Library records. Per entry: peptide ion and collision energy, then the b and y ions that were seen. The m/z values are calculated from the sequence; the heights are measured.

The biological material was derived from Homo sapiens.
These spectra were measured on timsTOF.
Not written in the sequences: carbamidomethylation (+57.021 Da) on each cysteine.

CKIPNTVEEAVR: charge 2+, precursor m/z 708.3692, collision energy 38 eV
289.133(38.33) [b2]
402.217(100.00) [b3]
603.310(55.08) [y5]
613.313(34.13) [b5]
702.378(57.47) [y6]
803.426(37.13) [y7]
917.469(12.57) [y8]
1014.521(38.33) [y9]
1127.605(49.10) [y10]

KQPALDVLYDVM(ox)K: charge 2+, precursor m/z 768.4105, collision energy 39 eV
294.148(66.99) [y2]
393.217(52.00) [y3]
425.251(77.00) [b4]
508.244(21.00) [y4]
538.335(71.00) [b5]
671.307(87.99) [y5]
784.391(56.98) [y6]
865.514(28.00) [b8]
883.459(48.00) [y7]
998.486(22.00) [y8]
1028.578(52.98) [b9]
1143.604(56.01) [b10]
1182.608(50.00) [y10]
1242.673(21.00) [b11]
1279.660(100.00) [y11]

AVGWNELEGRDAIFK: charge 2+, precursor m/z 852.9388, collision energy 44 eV
294.181(56.54) [y2]
478.302(72.71) [y4]
749.430(74.76) [y6]
770.383(100.00) [b7]
806.452(53.52) [y7]
899.426(36.35) [b8]
935.495(50.49) [y8]
1048.579(51.51) [y9]
1291.664(51.51) [y11]

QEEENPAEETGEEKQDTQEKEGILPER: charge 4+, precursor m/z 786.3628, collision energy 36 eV
514.298(100.00) [y4]
516.194(50.00) [b4]
630.237(76.76) [b5]
684.404(54.64) [y6]
727.289(68.60) [b6]
798.326(88.38) [b7]
835.939(88.38) [y14^2]
1070.584(89.55) [y9]

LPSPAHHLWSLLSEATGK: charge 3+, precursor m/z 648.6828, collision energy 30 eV
298.176(100.00) [b3]
395.229(92.48) [b4]
427.238(60.25) [b8^2]
520.277(50.00) [b9^2]
563.793(44.53) [b10^2]
603.325(67.82) [b6]
620.335(37.67) [b11^2]
705.378(58.20) [y7]
740.384(49.32) [b7]
775.410(43.14) [y14^2]
818.462(46.58) [y8]
820.433(58.20) [b15^2]
823.936(50.68) [y15^2]
853.468(54.10) [b8]
867.452(59.57) [y16^2]
905.494(14.38) [y9]
915.979(40.41) [y17^2]
1091.573(30.13) [y10]
1126.579(14.38) [b10]

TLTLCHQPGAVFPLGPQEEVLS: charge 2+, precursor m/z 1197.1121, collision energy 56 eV
854.419(14.51) [b7]
858.420(74.17) [y8]
951.472(100.00) [b8]
1068.557(56.45) [y10]
1079.530(37.08) [b10]
1178.599(69.34) [b11]
1215.626(38.72) [y11]
1325.667(83.89) [b12]

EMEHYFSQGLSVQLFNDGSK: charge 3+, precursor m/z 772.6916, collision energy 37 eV
291.166(33.15) [y3]
406.193(28.15) [y4]
454.727(42.72) [y8^2]
462.681(72.85) [b7^2]
520.236(47.24) [y5]
526.711(67.33) [b8^2]
527.192(21.11) [b4]
555.221(57.81) [b9^2]
655.280(30.15) [b11^2]
667.305(100.00) [y6]
690.255(46.73) [b5]
696.859(22.61) [y13^2]
704.814(5.53) [b12^2]
768.843(24.62) [b13^2]
780.389(52.25) [y7]
825.385(27.12) [b14^2]
837.324(34.67) [b6]
908.447(81.40) [y8]
924.356(33.67) [b7]
1007.516(33.15) [y9]
1052.414(22.11) [b8]
1094.548(47.24) [y10]
1109.436(40.70) [b9]
1207.632(26.12) [y11]
1222.520(38.18) [b10]
1264.653(23.12) [y12]
1309.552(36.18) [b11]

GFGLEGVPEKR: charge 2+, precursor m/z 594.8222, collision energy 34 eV
262.119(68.95) [b3]
303.214(96.53) [y2]
375.203(42.24) [b4]
504.245(28.44) [b5]
529.309(82.76) [y4]
561.267(71.53) [b6]
628.378(20.69) [y5]
660.335(58.64) [b7]
685.399(61.23) [y6]
814.442(100.00) [y7]
886.430(57.76) [b9]
927.526(36.21) [y8]
984.547(70.70) [y9]

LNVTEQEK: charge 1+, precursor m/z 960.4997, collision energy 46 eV
327.203(32.35) [b3]
404.214(63.23) [y3]
428.250(67.63) [b4]
533.257(58.84) [y4]
634.304(79.39) [y5]
685.352(100.00) [b6]
733.373(82.37) [y6]
814.394(88.23) [b7]
847.416(75.00) [y7]